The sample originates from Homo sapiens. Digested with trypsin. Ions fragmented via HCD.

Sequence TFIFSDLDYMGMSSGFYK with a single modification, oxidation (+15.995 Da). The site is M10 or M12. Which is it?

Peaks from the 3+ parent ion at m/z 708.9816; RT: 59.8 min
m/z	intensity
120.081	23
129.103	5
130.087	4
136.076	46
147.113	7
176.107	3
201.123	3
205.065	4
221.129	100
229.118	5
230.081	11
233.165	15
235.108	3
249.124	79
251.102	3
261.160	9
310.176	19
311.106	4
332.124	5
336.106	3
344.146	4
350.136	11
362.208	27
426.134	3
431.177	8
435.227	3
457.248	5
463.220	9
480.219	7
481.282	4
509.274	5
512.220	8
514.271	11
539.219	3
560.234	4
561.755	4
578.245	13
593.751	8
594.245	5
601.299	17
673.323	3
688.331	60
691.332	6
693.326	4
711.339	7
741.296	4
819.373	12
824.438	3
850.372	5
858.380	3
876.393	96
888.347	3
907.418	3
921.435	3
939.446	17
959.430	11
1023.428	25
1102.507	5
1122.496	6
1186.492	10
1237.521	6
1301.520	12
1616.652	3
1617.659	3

The site is M10: TFIFSDLDYM[Oxidation]GMSSGFYK. The ion evidence from y7 at 819.373 and y8 at 876.393 matches a modified M10 and not a modification on M12.

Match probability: 99%
Ion assignments: a2 (221.129), y8 (876.393), b2 (249.124), y6 (688.331), Y immonium (136.076), b3 (362.208), y9 (1023.428), F immonium (120.081), y2 (310.176), y5 (601.299), b8 (939.446), int(FI-CO) (233.165), y7 (819.373), y11 (1301.520), int(FSD) (350.136), y4 (514.271), y9-CH4SO (959.430), y10 (1186.492), int(IFSD) (463.220), int(FI) (261.160), int(SDLD) (431.177), y10^2 (593.751), y9^2 (512.220), b6 (711.339), y1 (147.113), y9-CH4SO^2 (480.219), y10-CH4SO (1122.496), y11-CH4SO (1237.521), int(DL) (229.118), int(FSD-H2O) (332.124), y3 (457.248), b4 (509.274), b9 (1102.507), y1-H2O (129.103), int(YM[Oxidation]) (311.106), int(DLD) (344.146), int(M[Oxidation]G) (205.065), b6-H2O (693.326), y10-CH4SO^2 (561.755), y1-NH3 (130.087), a4 (481.282), y14+i (1617.659), int(FS) (235.108), y14 (1616.652), int(M[Oxidation]GM) (336.106), b8-H2O (921.435), int(DL-CO) (201.123), int(DYM[Oxidation]) (426.134), int(LDYM[Oxidation]) (539.219), y8-H2O (858.380)